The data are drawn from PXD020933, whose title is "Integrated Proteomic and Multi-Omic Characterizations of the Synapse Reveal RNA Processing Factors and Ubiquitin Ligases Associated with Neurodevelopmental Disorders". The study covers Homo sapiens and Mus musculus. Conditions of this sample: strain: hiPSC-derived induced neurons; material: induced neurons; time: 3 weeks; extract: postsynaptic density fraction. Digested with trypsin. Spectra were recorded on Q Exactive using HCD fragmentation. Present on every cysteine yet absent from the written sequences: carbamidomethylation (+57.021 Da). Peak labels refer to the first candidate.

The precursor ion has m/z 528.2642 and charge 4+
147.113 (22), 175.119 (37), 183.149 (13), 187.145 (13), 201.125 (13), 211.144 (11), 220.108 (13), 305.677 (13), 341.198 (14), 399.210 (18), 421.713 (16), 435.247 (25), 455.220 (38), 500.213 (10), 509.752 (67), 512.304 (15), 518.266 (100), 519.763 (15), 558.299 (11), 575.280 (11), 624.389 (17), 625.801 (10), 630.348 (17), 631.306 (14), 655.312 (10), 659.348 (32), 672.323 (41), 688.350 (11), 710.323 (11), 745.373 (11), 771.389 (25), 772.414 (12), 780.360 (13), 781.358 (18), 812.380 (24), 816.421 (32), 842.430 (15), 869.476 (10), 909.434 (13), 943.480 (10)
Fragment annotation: y1 at 175.119; y3 at 399.210; y4 at 512.304; y5 at 672.323; y6 at 771.389; y7 at 842.430; y7++ at 421.713; y8 at 943.480; b10-H2O++ at 575.280; b11-H2O++ at 625.801
Possible peptides:
1. HKVCIAQDSQTAVCISHR [0.90]
Mods: only the fixed ones
Precursor error: +3.3 ppm
Matched intensity: 24%
Protein: Testican-3 (SPOCK3, Q9BQ16)
Order taken from the database: H1-Q10, S16-H17